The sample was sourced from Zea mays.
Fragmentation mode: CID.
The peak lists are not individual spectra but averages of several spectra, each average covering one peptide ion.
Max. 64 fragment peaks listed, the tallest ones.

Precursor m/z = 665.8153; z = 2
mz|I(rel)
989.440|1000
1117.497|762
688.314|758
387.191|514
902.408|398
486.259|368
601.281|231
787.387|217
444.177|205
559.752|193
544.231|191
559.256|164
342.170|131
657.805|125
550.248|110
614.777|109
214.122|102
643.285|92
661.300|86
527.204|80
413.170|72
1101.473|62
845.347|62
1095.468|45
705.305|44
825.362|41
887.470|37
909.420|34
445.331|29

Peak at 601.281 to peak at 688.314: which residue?
With a residue mass of 87.032, serine (S) matches the gap of 87.033.

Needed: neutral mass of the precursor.
1329.616 Da = 2 × (m/z − 1.00728).

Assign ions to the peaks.
387.191 -> y3; 486.259 -> y4; 601.281 -> y5; 688.314 -> y6; 787.387 -> y7; 902.408 -> y8; 989.440 -> y9; 1117.497 -> y10; 559.256 -> y10++; 214.122 -> b2; 342.170 -> b3; 544.231 -> b5; 643.285 -> b6; 845.347 -> b8; 550.248 -> y10-H2O++; 527.204 -> b5-NH3; 559.752 -> y10++ isotope

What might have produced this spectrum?
NVQSDVSDVPDR
Probability correct: 99%